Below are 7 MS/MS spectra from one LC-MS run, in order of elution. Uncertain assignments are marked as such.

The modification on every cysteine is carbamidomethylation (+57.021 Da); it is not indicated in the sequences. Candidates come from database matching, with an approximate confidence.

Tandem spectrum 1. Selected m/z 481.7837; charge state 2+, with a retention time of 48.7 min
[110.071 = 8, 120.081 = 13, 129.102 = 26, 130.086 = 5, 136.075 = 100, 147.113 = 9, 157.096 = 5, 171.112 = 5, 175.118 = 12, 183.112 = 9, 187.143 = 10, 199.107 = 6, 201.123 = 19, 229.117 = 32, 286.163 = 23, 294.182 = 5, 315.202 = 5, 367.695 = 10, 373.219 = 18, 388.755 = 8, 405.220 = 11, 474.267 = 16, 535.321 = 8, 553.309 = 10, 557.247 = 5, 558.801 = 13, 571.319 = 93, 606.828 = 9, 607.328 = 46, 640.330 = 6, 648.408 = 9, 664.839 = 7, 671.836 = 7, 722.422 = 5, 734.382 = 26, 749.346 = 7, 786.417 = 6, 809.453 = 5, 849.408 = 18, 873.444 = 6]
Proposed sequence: ADKLLQFK - good
Molecular formula: C45H75N11O12
Precursor mass error: -7.1 ppm
Fragment matches: 129.102 = y(1)-H2O; 120.081 = imm F; 648.408 = y(5); 147.113 = y(1); 388.755 = y(6)^2; 535.321 = y(4); 294.182 = y(2); 130.086 = y(1)-NH3
Apparently also in the isolation window: LDYPTPTR [z=2] - 175.118 = y(1); 229.117 = b(2); 373.219 = y(3); 474.267 = y(4); 571.319 = y(5); 734.382 = y(6); 849.408 = y(7)

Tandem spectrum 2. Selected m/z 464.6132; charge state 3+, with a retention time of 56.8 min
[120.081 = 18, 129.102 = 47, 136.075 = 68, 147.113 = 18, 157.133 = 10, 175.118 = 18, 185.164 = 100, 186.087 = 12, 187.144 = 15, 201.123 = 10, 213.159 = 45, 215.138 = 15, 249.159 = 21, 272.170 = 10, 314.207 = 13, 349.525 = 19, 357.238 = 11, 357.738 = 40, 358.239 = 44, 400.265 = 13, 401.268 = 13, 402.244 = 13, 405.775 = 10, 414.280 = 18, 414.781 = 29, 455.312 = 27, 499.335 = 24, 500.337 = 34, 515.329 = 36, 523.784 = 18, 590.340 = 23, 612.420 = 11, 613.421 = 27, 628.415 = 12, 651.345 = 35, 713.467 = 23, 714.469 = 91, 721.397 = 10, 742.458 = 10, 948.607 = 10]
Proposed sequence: LVLTYRPSTTLK - tentative
Fragment matches: 185.164 = a(2); 136.075 = imm Y; 129.102 = y(1)-H2O; 213.159 = b(2); 590.340 = y(10)^2; 147.113 = y(1); 314.207 = int. VLT

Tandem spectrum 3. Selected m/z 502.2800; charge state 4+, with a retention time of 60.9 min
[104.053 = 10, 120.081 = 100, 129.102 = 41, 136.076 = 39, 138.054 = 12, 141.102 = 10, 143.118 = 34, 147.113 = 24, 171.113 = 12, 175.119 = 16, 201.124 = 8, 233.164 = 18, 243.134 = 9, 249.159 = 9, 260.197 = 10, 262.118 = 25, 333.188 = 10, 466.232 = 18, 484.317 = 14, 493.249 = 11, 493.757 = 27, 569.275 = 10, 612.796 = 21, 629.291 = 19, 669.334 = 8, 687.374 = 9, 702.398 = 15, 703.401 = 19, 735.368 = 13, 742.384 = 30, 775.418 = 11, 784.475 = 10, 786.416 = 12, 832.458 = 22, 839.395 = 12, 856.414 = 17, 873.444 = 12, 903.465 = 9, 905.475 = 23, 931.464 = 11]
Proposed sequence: QISKLVLSADDKEFVGTR - good
Molecular formula: C88H148N24O29
Precursor mass error: +3.2 ppm
Fragment matches: 120.081 = imm F; 612.796 = y(11)^2; 175.119 = y(1); 775.418 = y(14)^2; 333.188 = y(3); 569.275 = y(10)^2; 669.334 = y(12)^2

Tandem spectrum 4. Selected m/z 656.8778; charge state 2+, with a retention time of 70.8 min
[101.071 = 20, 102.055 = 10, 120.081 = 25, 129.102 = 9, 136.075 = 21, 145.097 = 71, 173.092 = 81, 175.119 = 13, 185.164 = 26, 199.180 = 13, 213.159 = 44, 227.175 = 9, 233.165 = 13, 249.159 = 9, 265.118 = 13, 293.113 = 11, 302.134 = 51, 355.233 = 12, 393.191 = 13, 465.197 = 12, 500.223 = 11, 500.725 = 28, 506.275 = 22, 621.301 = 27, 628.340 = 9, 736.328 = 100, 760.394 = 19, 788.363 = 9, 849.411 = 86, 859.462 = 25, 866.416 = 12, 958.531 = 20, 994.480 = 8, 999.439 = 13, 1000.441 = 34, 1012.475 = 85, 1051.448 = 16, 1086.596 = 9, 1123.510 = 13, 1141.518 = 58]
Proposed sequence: LLQVVNGDSLVR - good
Molecular formula: C57H101N17O18
Precursor mass error: -7.6 ppm
Fragment matches: 859.462 = y(8); 958.531 = y(9); 101.071 = imm Q; 760.394 = y(7); 175.119 = y(1); 199.180 = a(2); 355.233 = b(3); 628.340 = y(6)-H2O; 1086.596 = y(10); 227.175 = b(2)
Apparently also in the isolation window: TAEYIDDIMSR [z=2] - 173.092 = b(2); 302.134 = b(3); 393.191 = y(3); 465.197 = b(4); 506.275 = y(4); 621.301 = y(5); 736.328 = y(6); 849.411 = y(7); 1012.475 = y(8); 1141.518 = y(9)

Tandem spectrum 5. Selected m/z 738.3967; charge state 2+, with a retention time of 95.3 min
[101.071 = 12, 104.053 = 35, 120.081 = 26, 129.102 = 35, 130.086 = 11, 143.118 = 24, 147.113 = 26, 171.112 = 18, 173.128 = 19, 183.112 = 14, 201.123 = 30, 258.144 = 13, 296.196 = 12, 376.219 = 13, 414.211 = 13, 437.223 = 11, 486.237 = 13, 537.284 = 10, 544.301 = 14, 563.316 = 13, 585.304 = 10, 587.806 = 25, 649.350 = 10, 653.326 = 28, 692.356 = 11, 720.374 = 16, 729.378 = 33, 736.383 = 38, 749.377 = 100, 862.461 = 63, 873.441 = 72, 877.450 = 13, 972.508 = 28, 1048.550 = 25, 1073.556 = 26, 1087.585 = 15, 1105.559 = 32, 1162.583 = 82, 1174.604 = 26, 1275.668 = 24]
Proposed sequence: VTIGGWIGESTTVR - firm
Molecular formula: C65H106N18O21
Precursor mass error: +0.6 ppm
Fragment matches: 749.377 = y(7); 1162.583 = y(11); 862.461 = y(8); 1105.559 = y(10); 201.123 = b(2); 1048.550 = y(9); 1275.668 = y(12); 143.118 = int. IG-CO; 173.128 = a(2); 171.112 = int. IG; 183.112 = b(2)-H2O; 414.211 = int. IGGW; 486.237 = int. WIGE; 563.316 = y(5); 296.196 = b(3)-H2O; 692.356 = y(6)

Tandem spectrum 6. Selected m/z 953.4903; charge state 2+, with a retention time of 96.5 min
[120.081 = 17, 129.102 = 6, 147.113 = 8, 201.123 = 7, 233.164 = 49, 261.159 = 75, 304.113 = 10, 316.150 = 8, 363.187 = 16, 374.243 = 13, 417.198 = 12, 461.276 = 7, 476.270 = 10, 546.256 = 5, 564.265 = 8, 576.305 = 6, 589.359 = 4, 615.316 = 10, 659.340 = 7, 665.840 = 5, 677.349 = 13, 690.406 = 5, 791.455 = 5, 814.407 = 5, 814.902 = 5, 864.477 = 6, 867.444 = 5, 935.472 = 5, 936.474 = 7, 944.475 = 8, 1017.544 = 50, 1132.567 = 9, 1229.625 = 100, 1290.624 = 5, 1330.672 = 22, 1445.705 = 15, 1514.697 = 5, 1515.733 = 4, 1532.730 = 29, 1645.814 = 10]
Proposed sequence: FLLSDTPDPETTLLSEK - firm
Molecular formula: C85H136N18O31
Precursor mass error: +2.2 ppm
Fragment matches: 1229.625 = y(11); 261.159 = b(2); 1017.544 = y(9); 233.164 = a(2); 1532.730 = y(14); 1330.672 = y(12); 120.081 = imm F; 363.187 = y(3); 1445.705 = y(13); 374.243 = b(3); 677.349 = b(6); 417.198 = int. LSDT; 304.113 = int. SDT; 615.316 = y(11)^2; 476.270 = y(4); 1645.814 = y(15); 1132.567 = y(10); 147.113 = y(1); 944.475 = precursor-H2O^2; 316.150 = int. LSD; 201.123 = int. LS; 659.340 = b(6)-H2O; 461.276 = b(4); 576.305 = b(5); 129.102 = y(1)-H2O; 814.902 = y(15)-NH3^2; 791.455 = y(7); 665.840 = y(12)^2; 814.407 = y(15)-H2O^2; 690.406 = y(6); 589.359 = y(5)

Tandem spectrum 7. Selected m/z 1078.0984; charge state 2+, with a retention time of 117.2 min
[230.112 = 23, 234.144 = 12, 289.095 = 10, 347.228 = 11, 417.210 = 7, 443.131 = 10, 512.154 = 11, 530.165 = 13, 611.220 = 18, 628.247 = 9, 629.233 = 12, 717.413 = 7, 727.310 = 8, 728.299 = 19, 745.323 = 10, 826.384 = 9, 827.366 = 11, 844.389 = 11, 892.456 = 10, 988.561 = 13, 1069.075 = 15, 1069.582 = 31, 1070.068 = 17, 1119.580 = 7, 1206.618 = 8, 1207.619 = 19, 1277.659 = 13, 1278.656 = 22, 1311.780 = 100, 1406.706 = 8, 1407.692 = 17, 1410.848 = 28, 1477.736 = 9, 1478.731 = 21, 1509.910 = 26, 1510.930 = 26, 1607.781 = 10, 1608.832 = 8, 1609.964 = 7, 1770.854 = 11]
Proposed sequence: QCGNSVVVPLITAVSEQLIK - fair; else QCGNSVVVPLITAVSEQIIK - speculative
Fragment matches, taking the likeliest candidate: 1311.780 = y(12); 1069.582 = precursor-NH3^2; 1410.848 = y(13); 1509.910 = y(14); 728.299 = b(7)-NH3; 1069.075 = precursor-H2O^2; 988.561 = y(9); 530.165 = b(5)-NH3; 629.233 = b(6)-NH3; 844.389 = b(8); 827.366 = b(8)-NH3; 289.095 = b(2); 443.131 = b(4)-NH3; 745.323 = b(7); 826.384 = b(8)-H2O; 628.247 = b(6)-H2O; 727.310 = b(7)-H2O; 717.413 = y(6)
Apparently also in the isolation window: IGLTYEAEASNLTSDEIISK [z=2] - 234.144 = y(2); 347.228 = y(3); 892.456 = y(8); 1119.580 = y(10); 1206.618 = y(11); 1477.736 = y(14)

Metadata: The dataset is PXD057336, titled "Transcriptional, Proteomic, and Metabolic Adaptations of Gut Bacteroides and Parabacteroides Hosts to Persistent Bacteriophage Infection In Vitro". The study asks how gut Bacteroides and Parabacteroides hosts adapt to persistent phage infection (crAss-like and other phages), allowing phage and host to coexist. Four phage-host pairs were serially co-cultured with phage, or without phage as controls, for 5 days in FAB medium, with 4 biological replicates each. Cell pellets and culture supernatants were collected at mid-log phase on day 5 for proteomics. Proteins were proteolysed with trypsin. The spectra come from Orbitrap Exploris 480, and fragmentation was by HCD.